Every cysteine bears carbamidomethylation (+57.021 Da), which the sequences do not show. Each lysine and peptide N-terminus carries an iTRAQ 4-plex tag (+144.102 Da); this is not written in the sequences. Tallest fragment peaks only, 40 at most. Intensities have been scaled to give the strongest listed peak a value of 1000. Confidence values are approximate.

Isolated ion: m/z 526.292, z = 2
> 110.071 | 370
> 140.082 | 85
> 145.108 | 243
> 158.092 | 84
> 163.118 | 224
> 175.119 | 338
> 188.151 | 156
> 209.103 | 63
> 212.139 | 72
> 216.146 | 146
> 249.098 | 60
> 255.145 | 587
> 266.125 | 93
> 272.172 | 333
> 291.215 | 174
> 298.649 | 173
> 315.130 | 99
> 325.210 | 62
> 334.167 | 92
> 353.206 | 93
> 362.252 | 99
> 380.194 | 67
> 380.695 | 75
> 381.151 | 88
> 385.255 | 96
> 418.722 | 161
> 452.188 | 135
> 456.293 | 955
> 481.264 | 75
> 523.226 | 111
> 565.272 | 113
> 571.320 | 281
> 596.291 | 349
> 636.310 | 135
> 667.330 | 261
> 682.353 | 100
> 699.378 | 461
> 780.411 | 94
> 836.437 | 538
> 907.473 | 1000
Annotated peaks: 175.12 -> y1 +R, 272.17 -> y2 +P, 385.26 -> y3 +L, 456.29 -> y4 +A, 571.32 -> y5 +D, 699.38 -> y6 +Q, 836.44 -> y7 +H, 418.72 -> y7 2+, 216.15 -> b1 +A, 353.21 -> b2 +H, 481.26 -> b3 +Q, 596.29 -> b4 +D, 298.65 -> b4 2+, 667.33 -> b5 +A, 334.17 -> b5 2+, 780.41 -> b6 +L, 158.09 -> y1-NH3, 255.15 -> y2-NH3, 682.35 -> y6-NH3, 188.15 -> a1, 325.21 -> a2, 266.13 -> int(HQ), 315.13 -> int(QDA), 381.15 -> int(HQD), 452.19 -> int(HQDA), 110.07 -> imm. H, 145.11 -> intact tag
ID: AHQDALPR
ID confidence: 0.99
Other candidates: n/a
Modified residues: only the fixed ones
Molecular formula: C42[13C]3H74N15[15N]O13
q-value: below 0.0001
Observed mass: 1050.569 Da

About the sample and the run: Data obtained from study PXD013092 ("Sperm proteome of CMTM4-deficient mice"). The sample is from Mus musculus. Sample details: material: sperm; itraq mix: Cmtm4 knockout and wild type. Enzyme: trypsin. Instrument = Q Exactive.